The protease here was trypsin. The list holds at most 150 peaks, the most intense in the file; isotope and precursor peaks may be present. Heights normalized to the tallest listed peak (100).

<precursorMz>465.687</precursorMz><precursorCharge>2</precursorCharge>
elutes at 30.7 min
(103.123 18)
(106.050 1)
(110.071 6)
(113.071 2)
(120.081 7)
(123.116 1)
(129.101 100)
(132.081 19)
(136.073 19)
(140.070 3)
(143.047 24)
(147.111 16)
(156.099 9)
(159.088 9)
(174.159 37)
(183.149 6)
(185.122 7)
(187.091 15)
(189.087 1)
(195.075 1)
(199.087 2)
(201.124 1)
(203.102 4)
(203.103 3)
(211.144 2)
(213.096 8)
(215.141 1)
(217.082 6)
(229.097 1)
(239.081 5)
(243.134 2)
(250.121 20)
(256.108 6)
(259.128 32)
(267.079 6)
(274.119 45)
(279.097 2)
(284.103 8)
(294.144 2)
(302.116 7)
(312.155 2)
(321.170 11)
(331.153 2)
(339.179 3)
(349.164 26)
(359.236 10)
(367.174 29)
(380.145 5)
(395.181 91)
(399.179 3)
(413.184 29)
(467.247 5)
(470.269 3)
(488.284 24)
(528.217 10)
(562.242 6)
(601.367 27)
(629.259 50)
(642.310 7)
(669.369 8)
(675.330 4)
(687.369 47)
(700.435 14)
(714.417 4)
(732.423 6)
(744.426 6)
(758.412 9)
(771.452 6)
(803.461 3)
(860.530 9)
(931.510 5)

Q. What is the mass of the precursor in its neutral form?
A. Neutral mass = 2 × (m/z − 1.00728) = 929.359 Da.

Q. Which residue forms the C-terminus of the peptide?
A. Lysine, i.e. K.

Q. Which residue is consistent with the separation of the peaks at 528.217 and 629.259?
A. The gap is 101.042, which matches threonine (T), residue mass 101.048.

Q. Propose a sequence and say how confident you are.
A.
* DWTDYCK - fairly confident

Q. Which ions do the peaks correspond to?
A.
- 129.101: y(1)-H2O
- 136.073: imm(Y)
- 147.111: y(1)
- 250.121: y(2)
- 274.119: a(2)
- 284.103: b(2)-H2O
- 302.116: b(2)
- 380.145: TDY internal
- 413.184: y(3)
- 528.217: y(4)
- 629.259: y(5)

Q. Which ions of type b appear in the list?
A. b2.

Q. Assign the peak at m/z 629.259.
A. The signal at m/z 629.259 corresponds to y(5), namely the last 5 residues (TDYCK), charge 1+.